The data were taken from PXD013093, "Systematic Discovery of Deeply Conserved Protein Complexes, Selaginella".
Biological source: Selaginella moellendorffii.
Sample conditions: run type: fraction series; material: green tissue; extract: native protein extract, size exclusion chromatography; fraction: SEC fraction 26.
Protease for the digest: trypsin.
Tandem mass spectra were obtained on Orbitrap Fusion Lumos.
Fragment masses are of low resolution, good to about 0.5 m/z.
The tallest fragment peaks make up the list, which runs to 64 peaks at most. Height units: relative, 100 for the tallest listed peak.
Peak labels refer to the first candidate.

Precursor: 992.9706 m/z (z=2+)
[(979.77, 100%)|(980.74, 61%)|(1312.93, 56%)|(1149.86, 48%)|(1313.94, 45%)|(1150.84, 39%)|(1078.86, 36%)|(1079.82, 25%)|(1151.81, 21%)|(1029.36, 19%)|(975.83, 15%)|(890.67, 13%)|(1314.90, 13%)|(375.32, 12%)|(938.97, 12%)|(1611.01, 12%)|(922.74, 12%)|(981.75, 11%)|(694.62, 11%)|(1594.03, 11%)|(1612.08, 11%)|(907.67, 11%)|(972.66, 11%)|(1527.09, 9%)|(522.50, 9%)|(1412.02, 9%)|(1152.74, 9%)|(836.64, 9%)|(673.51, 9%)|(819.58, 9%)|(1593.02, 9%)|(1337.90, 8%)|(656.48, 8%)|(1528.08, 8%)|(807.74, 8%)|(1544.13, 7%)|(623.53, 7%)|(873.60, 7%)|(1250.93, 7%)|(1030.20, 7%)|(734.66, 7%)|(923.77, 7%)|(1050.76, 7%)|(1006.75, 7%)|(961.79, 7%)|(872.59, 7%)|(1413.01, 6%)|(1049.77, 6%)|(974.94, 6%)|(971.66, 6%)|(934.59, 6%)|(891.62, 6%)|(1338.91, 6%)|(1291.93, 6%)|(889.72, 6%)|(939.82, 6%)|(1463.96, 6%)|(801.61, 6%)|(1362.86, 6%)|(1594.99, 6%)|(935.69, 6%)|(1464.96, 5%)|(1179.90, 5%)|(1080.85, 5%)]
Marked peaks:
m/z 375.32: y3
m/z 522.50: y4
m/z 623.53: y5
m/z 656.48: b6-NH3
m/z 673.51: b6
m/z 694.62: y6
m/z 807.74: y7
m/z 819.58: b7-NH3
m/z 836.64: b7
m/z 889.72: b8-H2O
m/z 890.67: b8-NH3
m/z 891.62: b8-NH3 M+1
m/z 907.67: b8
m/z 922.74: y8
m/z 923.77: y8 M+1
m/z 961.79: y9-H2O
m/z 979.77: y9
m/z 980.74: y9 M+1
m/z 1006.75: b9
m/z 1078.86: y10
m/z 1079.82: y10 M+1
m/z 1149.86: y11
m/z 1150.84: y11 M+1
m/z 1291.93: b12
m/z 1312.93: y12
m/z 1313.94: y12 M+1
m/z 1362.86: b13
m/z 1412.02: y13
m/z 1413.01: y13 M+1
m/z 1463.96: b14
m/z 1464.96: b14 M+1
m/z 1527.09: y14
m/z 1528.08: y14 M+1
m/z 1593.02: b15-H2O
m/z 1594.03: b15-NH3
m/z 1594.99: b15-NH3 M+1
m/z 1611.01: b15
m/z 1612.08: b15 M+1
Suggested sequence: TNNEDVYAVGDIATFPMK
Probability correct: 99%
Elemental formula: C87H133N21O30S; Bonds covered: 12 of 17; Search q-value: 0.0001; Protein match: monodehydroascorbate reductase (NADH) (SELMODRAFT_145962, D8RCP5); Position in protein: 287-304; Precursor neutral mass: 1983.927 Da